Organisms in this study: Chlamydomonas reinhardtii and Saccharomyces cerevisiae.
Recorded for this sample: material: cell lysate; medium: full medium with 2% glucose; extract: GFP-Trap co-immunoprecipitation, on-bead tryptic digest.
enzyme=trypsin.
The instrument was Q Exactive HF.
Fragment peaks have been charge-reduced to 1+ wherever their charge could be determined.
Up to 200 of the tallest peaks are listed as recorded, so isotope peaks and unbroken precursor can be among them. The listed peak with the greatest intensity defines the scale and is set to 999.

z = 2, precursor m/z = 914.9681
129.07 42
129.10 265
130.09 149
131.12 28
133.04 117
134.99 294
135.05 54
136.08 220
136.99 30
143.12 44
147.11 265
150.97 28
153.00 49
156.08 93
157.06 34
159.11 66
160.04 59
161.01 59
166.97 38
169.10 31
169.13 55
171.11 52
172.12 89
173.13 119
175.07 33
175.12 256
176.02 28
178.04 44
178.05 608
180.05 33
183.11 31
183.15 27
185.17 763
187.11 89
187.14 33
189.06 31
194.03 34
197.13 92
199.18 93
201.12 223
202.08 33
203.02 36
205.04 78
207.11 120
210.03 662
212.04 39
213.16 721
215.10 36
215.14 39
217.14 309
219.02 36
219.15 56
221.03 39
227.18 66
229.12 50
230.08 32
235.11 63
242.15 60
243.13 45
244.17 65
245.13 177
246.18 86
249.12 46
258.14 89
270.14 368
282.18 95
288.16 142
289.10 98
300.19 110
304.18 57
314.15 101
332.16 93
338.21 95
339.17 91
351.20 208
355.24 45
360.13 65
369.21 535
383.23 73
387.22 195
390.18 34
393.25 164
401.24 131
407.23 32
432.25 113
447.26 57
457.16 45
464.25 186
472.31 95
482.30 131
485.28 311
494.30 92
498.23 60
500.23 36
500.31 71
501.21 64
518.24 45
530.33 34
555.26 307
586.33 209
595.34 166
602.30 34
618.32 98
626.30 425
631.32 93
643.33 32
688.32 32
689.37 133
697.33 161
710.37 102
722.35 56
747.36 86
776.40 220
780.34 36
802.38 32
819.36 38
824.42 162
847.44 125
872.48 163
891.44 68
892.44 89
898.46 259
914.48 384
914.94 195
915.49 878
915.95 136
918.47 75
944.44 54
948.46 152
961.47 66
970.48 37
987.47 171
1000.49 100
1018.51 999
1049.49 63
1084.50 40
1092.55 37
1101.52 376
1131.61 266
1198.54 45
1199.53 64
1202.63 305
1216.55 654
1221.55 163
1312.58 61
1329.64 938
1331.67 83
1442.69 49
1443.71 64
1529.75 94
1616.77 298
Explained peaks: 129.10 -> y1-H2O | 130.09 -> y1-NH3 | 136.08 -> immonium Y | 147.11 -> y1 | 185.17 -> a2 | 213.16 -> b2 | 246.18 -> y2 | 270.14 -> internal-ISS-H2O | 282.18 -> b3-H2O | 288.16 -> internal-ISS | 300.19 -> b3 | 369.21 -> b4-H2O | 387.22 -> b4 | 393.25 -> y3 | 401.24 -> internal-ISSI | 472.31 -> a5 | 482.30 -> b5-H2O | 494.30 -> y4 | 500.31 -> b5 | 595.34 -> y5 | 710.37 -> y6 | 824.42 -> y7 | 987.47 -> y8 | 1084.50 -> y9-NH3 | 1101.52 -> y9 | 1198.54 -> y10-H2O | 1199.53 -> y10-NH3 | 1216.55 -> y10 | 1329.64 -> y11 | 1529.75 -> y13 | 1616.77 -> y14
Peptide matches: {"VISSILDNYNDTTFVK": "99%"}
Modified residues: none
Molecular formula: C82H129N19O28
Monoisotopic mass: 1827.9254 Da
Intensity explained: 35%
Residues whose order the peaks leave open: V1-I2